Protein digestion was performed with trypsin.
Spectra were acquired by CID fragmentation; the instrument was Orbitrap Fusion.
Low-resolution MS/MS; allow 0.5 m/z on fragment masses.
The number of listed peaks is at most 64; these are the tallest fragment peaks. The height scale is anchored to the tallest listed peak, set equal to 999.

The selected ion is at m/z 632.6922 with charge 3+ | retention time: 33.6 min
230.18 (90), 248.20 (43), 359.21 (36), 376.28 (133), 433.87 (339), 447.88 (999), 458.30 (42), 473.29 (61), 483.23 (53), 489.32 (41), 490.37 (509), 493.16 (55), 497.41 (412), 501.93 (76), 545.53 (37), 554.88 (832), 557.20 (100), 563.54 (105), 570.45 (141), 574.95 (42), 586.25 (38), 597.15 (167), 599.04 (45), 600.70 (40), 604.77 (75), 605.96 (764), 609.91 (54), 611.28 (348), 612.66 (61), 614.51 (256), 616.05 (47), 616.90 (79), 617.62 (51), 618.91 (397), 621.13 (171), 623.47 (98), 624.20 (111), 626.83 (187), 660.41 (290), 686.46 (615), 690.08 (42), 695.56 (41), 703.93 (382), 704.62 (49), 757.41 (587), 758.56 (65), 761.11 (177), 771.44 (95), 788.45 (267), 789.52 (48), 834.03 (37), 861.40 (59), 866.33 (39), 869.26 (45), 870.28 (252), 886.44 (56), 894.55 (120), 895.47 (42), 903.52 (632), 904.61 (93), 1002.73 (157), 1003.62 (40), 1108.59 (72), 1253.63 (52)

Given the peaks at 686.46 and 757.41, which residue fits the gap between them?
The gap is 70.95, which matches alanine (A), residue mass 71.04.

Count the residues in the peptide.
The peptide is 12 residues long.

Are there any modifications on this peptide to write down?
Yes, the peptide bears a TMT 6/10/11-plex tag on the N-terminus, acetylation on K10 and a TMT 6/10/11-plex tag on K12.

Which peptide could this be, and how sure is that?
* (+229.16)-EVVEAHVDQK(+42.01)NK(+229.16) | high, 99%

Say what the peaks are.
  447.88 b6++
  554.88 b8++
  605.96 y8++
  903.52 y5
  686.46 b4
  757.41 b5
  490.37 y2
  497.41 b7++
  618.91 b9++
  703.93 b10++
  660.41 y3
  788.45 y4
  626.83 precursor-H2O+++
  761.11 b11++
  1002.73 y6
  570.45 y7++
  376.28 y1
  894.55 b6
  771.44 y4-NH3
  904.61 y5 isotope
  501.93 y6++
  1108.59 b8
  758.56 b5 isotope
  473.29 y2-NH3
  886.44 y5-NH3
  609.91 b9-H2O++
  789.52 y4 isotope
  895.47 b6 isotope
  458.30 b2
  1003.62 y6 isotope

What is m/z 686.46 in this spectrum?
That's b4 at m/z 686.46, in other words the first 4 residues (EVVE), charge 1+.

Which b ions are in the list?
b2, b4, b5, b6, b7, b8, b9, b10 and b11.

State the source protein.
Glutamine amidotransferase-like class 1 domain-containing protein 3, mitochondrial (GATD3, P0DPI2), residues 224 to 235.